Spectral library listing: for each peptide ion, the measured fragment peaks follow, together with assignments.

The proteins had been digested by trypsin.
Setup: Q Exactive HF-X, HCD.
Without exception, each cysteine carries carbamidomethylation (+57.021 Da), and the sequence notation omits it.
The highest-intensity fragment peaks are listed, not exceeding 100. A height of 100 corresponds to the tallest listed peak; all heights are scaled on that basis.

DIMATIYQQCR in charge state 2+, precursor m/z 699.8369
101.073 / 3 <immonium Q>; 104.055 / 27 <immonium M>; 107.605 / 3; 110.073 / 5; 115.088 / 3; 120.083 / 21; 129.104 / 12; 130.088 / 3
136.077 / 9 <immonium Y>; 147.115 / 11; 157.136 / 3; 159.094 / 3; 173.095 / 4 <internal AT>; 175.074 / 3; 175.092 / 7 <internal MA-CO>; 175.121 / 19 <y1>
179.051 / 3; 183.152 / 7; 185.131 / 4; 185.167 / 3; 187.147 / 11 <internal TI-CO>; 197.131 / 4 <internal TI-H2O>; 199.183 / 8; 201.126 / 87 <a2>
203.087 / 11 <internal MA>; 211.147 / 6; 213.163 / 4; 215.142 / 7 <internal TI>; 217.085 / 4; 217.139 / 3 <internal IM-CO>; 226.122 / 5; 226.158 / 6
227.180 / 3; 229.121 / 81 <b2>; 233.168 / 4; 236.073 / 3; 244.169 / 42; 245.133 / 4 <internal IM>; 268.169 / 4; 282.112 / 6
286.126 / 16 <internal MAT-H2O>; 290.154 / 9; 300.122 / 3; 300.946 / 3; 304.137 / 10 <internal MAT>; 315.141 / 10; 318.120 / 3; 335.155 / 12 <y2>
344.168 / 6; 360.163 / 37 <b3>; 371.215 / 3; 377.674 / 3 <y5++>; 383.197 / 3; 399.212 / 6; 401.152 / 3; 412.202 / 3
417.220 / 3 <internal IMAT>; 419.163 / 3; 431.202 / 14 <b4>; 437.220 / 4; 443.198 / 3; 446.181 / 3; 463.214 / 17 <y3>; 470.277 / 3
504.254 / 3 <a5>; 511.253 / 3 <y8-H2O++>; 514.240 / 25 <b5-H2O>; 532.251 / 8 <b5>; 574.248 / 3 <y4-NH3>; 576.775 / 6 <y9-H2O++>; 591.275 / 29 <y4>; 599.835 / 18
627.325 / 8 <b6-H2O>; 637.300 / 4; 682.374 / 6; 737.310 / 5 <y5-NH3>; 752.329 / 5; 754.340 / 100 <y5>; 811.392 / 3; 833.414 / 4
841.452 / 6; 865.414 / 3; 867.425 / 43 <y6>; 890.436 / 6; 924.457 / 3; 951.453 / 3 <y7-NH3>; 968.474 / 65 <y7>; 970.493 / 4
980.485 / 3; 981.491 / 5; 988.521 / 13; 995.489 / 6; 1012.491 / 3; 1021.500 / 6 <y8-H2O>; 1039.512 / 49 <y8>; 1082.544 / 3
1101.613 / 3; 1152.544 / 4 <y9-H2O>; 1154.561 / 11; 1170.553 / 23 <y9>
Match confidence: almost certain

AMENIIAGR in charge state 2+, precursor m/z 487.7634
101.073 / 4; 102.057 / 4 <immonium E>; 103.056 / 3; 104.055 / 9 <immonium M>; 110.073 / 7; 112.089 / 2 <immonium R-NH3>; 120.083 / 100; 127.089 / 50
129.104 / 15; 130.067 / 3; 130.088 / 5; 133.045 / 4; 136.078 / 9; 141.067 / 2; 143.120 / 7; 147.115 / 9
155.084 / 3; 158.095 / 7 <y1-NH3>; 159.094 / 6; 162.094 / 10; 170.063 / 5; 171.115 / 7; 173.131 / 19; 175.093 / 48 <a2>
175.121 / 20 <y1>; 180.105 / 3; 183.115 / 3; 185.131 / 3; 185.168 / 7; 186.126 / 3; 187.147 / 4; 197.132 / 4
200.142 / 3; 201.126 / 11; 203.088 / 23 <b2>; 204.138 / 3; 207.116 / 35; 213.163 / 4; 215.142 / 5; 216.101 / 3
217.102 / 6; 217.140 / 9; 226.086 / 3; 228.137 / 8; 232.143 / 10 <y2>; 233.099 / 3; 235.111 / 21; 244.096 / 8
245.135 / 2; 260.200 / 5; 261.094 / 5; 270.184 / 8; 272.176 / 4; 286.154 / 3 <y3-NH3>; 300.925 / 2; 303.180 / 26 <y3>
311.176 / 3; 321.160 / 4; 330.186 / 5; 332.132 / 4 <b3>; 338.187 / 65; 339.185 / 6; 355.276 / 4; 357.181 / 4 <internal ENI>
366.198 / 3; 375.139 / 3 <internal MEN>; 385.261 / 4; 416.267 / 52 <y4>; 446.176 / 4 <b4>; 479.734 / 3; 497.259 / 3; 500.253 / 12
506.282 / 3; 513.323 / 6; 514.242 / 4; 529.354 / 17 <y5>; 540.248 / 11; 549.327 / 4; 559.260 / 3 <b5>; 611.355 / 3
613.340 / 15; 627.281 / 57; 630.370 / 3; 643.397 / 30 <y6>; 673.355 / 13; 712.410 / 6; 730.421 / 4; 731.397 / 4
740.368 / 36; 754.432 / 5 <y7-H2O>; 755.415 / 7 <y7-NH3>; 758.413 / 2; 772.441 / 47 <y7>; 783.406 / 3; 789.403 / 3; 809.386 / 4
827.400 / 31; 837.386 / 3; 876.534 / 3; 914.452 / 3
Match confidence: almost certain

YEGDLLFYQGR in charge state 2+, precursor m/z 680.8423
101.073 / 17 <immonium Q>; 102.057 / 5 <immonium E>; 119.083 / 20; 120.082 / 10 <immonium F>; 127.089 / 4; 129.104 / 13; 136.078 / 100 <immonium Y>; 147.115 / 9
159.079 / 5 <internal EG-CO>; 171.115 / 4; 173.131 / 23; 175.121 / 14 <y1>; 185.167 / 5; 187.073 / 4 <internal EG>; 187.147 / 4; 195.079 / 11
201.126 / 18; 202.089 / 8; 212.106 / 5; 215.142 / 4; 218.153 / 6; 219.152 / 7; 230.117 / 62; 232.143 / 15 <y2>
240.138 / 5; 242.154 / 4; 243.137 / 6; 244.169 / 4; 254.153 / 32; 258.112 / 5; 265.122 / 78 <a2>; 270.185 / 5
272.163 / 13; 284.092 / 4 <internal EGD-H2O>; 286.155 / 8; 293.117 / 40 <b2>; 300.933 / 6; 302.102 / 9 <internal EGD>; 329.187 / 8; 343.204 / 11
345.144 / 4; 347.234 / 6; 350.139 / 8 <b3>; 360.203 / 11 <y3>; 369.181 / 5; 371.237 / 6; 372.183 / 4; 387.192 / 6
397.173 / 5; 399.239 / 4; 415.189 / 5 <internal EGDL>; 447.156 / 4 <b4-H2O>; 465.168 / 17 <b4>; 510.259 / 4; 523.270 / 36 <y4>; 533.233 / 6
533.337 / 5; 550.259 / 7 <a5>; 571.334 / 9; 574.367 / 5; 578.251 / 5 <b5>; 583.367 / 16; 661.398 / 21; 663.346 / 5
670.339 / 71 <y5>; 672.366 / 5; 687.451 / 5; 688.412 / 5; 700.892 / 10; 711.465 / 5; 736.409 / 14; 760.468 / 13
783.424 / 53 <y6>; 792.466 / 4; 792.953 / 7; 793.441 / 5; 828.465 / 5; 850.398 / 7; 858.515 / 8; 859.516 / 12
881.569 / 6; 889.514 / 12; 896.510 / 28 <y7>; 903.532 / 7; 921.509 / 5; 959.565 / 6; 960.567 / 14; 963.479 / 5
965.026 / 4; 990.558 / 31; 1011.537 / 8 <y8>; 1018.555 / 19; 1030.602 / 6; 1031.603 / 14; 1068.561 / 74 <y9>; 1076.565 / 5
1089.630 / 12; 1114.575 / 5; 1131.640 / 28; 1197.602 / 11 <y10>
Match confidence: almost certain

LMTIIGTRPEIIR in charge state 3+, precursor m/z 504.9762
104.054 / 3 <immonium M>; 110.073 / 2; 114.093 / 4; 120.083 / 44; 129.104 / 4; 136.078 / 7; 147.115 / 3; 155.120 / 2
159.092 / 2; 159.094 / 2; 159.115 / 100; 169.136 / 27; 173.131 / 2; 175.121 / 12 <y1>; 183.115 / 3; 184.110 / 3
185.166 / 3; 186.126 / 3; 187.110 / 35; 187.146 / 7; 195.079 / 3; 200.142 / 17; 201.126 / 3; 204.137 / 6
212.106 / 6; 214.122 / 2; 215.141 / 3; 217.104 / 3; 217.140 / 20 <a2>; 219.152 / 2; 228.137 / 7; 229.159 / 11
234.127 / 4; 245.096 / 3; 245.135 / 7 <b2>; 247.147 / 2; 262.123 / 25; 262.155 / 4; 281.128 / 3; 289.162 / 3
300.945 / 3; 306.164 / 4; 308.164 / 3; 316.171 / 4; 317.222 / 3; 327.207 / 5; 328.173 / 3 <b3-H2O>; 334.161 / 5
335.158 / 3; 336.161 / 4; 346.182 / 2 <b3>; 349.188 / 31; 361.192 / 8; 403.203 / 4; 407.199 / 2; 411.731 / 5
429.255 / 6; 431.201 / 3; 434.228 / 2; 448.224 / 4; 448.291 / 14; 462.273 / 60; 471.285 / 12 <y8++>; 472.295 / 6
487.793 / 2; 488.286 / 15; 496.310 / 5; 496.805 / 2; 502.273 / 2; 519.312 / 3 <y9-NH3++>; 527.362 / 18; 527.829 / 22 <y9++>
530.272 / 3; 547.294 / 4; 561.343 / 32; 581.291 / 3; 582.298 / 4; 584.372 / 11 <y10++>; 598.400 / 12; 612.884 / 2
627.391 / 3 <y5>; 634.896 / 56 <y11++>; 639.887 / 3; 658.364 / 3; 675.387 / 45; 680.363 / 4; 681.365 / 9; 691.412 / 8 <y12-H2O++>
700.417 / 14 <y12++>; 711.484 / 8; 779.429 / 3; 780.432 / 9; 790.491 / 2; 798.518 / 8; 805.430 / 8; 822.457 / 81
833.429 / 3; 847.512 / 3; 924.537 / 3 <y8-NH3>; 1037.623 / 2 <y9-NH3>
Match confidence: almost certain

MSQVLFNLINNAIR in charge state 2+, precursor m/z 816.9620
101.073 / 66 <immonium Q>; 104.055 / 21 <immonium M>; 120.083 / 36 <immonium F>; 129.104 / 14; 136.077 / 65; 147.115 / 17; 171.115 / 36; 175.122 / 31 <y1>
181.100 / 9; 185.167 / 92; 187.110 / 27; 197.131 / 11; 199.110 / 35; 200.142 / 51; 201.127 / 16; 213.163 / 47
215.105 / 18; 215.143 / 13; 216.102 / 11; 217.137 / 11; 228.137 / 39; 229.122 / 11; 229.158 / 27; 243.139 / 10
263.143 / 9; 272.177 / 33; 288.208 / 15 <y2>; 300.915 / 12; 300.958 / 13; 315.170 / 20 <internal SQV>; 326.248 / 35; 329.133 / 29 <b3-H2O>
341.225 / 14 <internal QVL>; 343.165 / 18; 344.161 / 13; 347.142 / 57 <b3>; 359.247 / 10 <y3>; 376.229 / 26; 400.273 / 15; 418.218 / 16 <a4>
445.214 / 16; 446.212 / 44 <b4>; 461.321 / 16; 463.226 / 12; 473.290 / 16 <y4>; 475.299 / 38; 484.261 / 16; 489.314 / 49
502.274 / 12; 529.317 / 15; 549.260 / 10; 555.306 / 10; 559.299 / 14 <b5>; 573.315 / 13; 587.336 / 38 <y5>; 588.376 / 12
616.669 / 10; 617.002 / 10; 620.364 / 10; 622.668 / 77; 623.002 / 62; 623.337 / 30; 633.369 / 63; 642.403 / 11
650.309 / 16; 668.387 / 10; 686.400 / 10; 700.420 / 40 <y6>; 702.385 / 17; 729.439 / 27; 733.448 / 11; 752.914 / 27
800.474 / 40; 813.366 / 14; 813.514 / 22 <y7>; 814.380 / 13; 820.387 / 18; 834.445 / 43; 846.536 / 15; 884.968 / 18
889.976 / 10; 899.544 / 13; 902.512 / 10; 927.549 / 62 <y8>; 933.501 / 81 <b8>; 976.446 / 14; 978.451 / 11; 1008.443 / 9
1021.443 / 13; 1046.607 / 15; 1074.622 / 100 <y9>; 1102.635 / 12; 1112.041 / 54; 1161.628 / 20; 1177.665 / 12; 1187.704 / 77 <y10>
1212.099 / 10; 1286.775 / 21 <y11>; 1290.709 / 22; 1291.688 / 19
Match confidence: almost certain